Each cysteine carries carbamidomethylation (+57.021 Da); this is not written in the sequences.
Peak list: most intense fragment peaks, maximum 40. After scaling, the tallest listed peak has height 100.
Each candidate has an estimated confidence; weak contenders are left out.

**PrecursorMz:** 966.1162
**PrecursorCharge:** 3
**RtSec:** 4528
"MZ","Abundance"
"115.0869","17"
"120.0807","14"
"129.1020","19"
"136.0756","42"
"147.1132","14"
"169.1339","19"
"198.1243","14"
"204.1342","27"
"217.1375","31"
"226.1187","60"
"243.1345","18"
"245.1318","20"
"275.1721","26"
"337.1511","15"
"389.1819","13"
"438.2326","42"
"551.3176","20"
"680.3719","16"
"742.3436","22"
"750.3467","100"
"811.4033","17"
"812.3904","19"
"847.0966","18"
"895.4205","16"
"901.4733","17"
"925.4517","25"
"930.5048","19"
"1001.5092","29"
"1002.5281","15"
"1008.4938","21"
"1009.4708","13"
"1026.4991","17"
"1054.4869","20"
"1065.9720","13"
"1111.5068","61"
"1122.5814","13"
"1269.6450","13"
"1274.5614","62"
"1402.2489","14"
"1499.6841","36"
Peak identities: 147.1132 [y1 +K] | 204.1342 [y2 +G] | 275.1721 [y3 +A] | 438.2326 [y4 +Y] | 551.3176 [y5 +I] | 811.4033 [y7 +ME] | 925.4517 [y8 +N] | 1054.4869 [y9 +E] | 1111.5068 [y10 +G] | 1274.5614 [y11 +Y] | 1499.6841 [y13 +PQ] | 750.3467 [y13^2] | 245.1318 [b2 +LM] | 1026.4991 [b8] | 129.1020 [y1-H2O] | 1008.4938 [b8-H2O] | 1009.4708 [b8-NH3] | 217.1375 [a2] | 198.1243 [internal-PQ-CO] | 226.1187 [internal-PQ] | 243.1345 [internal-LE] | 389.1819 [internal-PQY] | 120.0807 [imm F] | 136.0756 [imm Y]
Possible identities:
#1 LMFEYQTLLEEPQYGENMEIYAGK (confidence 99%)
Chemical formula: C131H194N28O42S2; Calculated mass: 2895.3347 Da; Mass error: -2.7 ppm; Share of listed intensity explained: 73%; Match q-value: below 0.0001; Protein match: BRISC and BRCA1-A complex member 2 (BABAM2, Q9NXR7); Protein positions: 138-161; Protein's organism: Homo sapiens; Precursor neutral mass: 2895.327 Da

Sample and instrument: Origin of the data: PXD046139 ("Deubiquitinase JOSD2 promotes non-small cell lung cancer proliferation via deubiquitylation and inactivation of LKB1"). The specimen is from Homo sapiens. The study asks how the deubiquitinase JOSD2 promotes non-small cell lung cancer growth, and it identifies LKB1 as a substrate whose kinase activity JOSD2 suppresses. Conditions of this sample: material: cell lysate affinity pull-down. Digestion of the proteins employed trypsin. The peptide ions were fragmented by HCD; the mass spectrometer was Q Exactive Plus.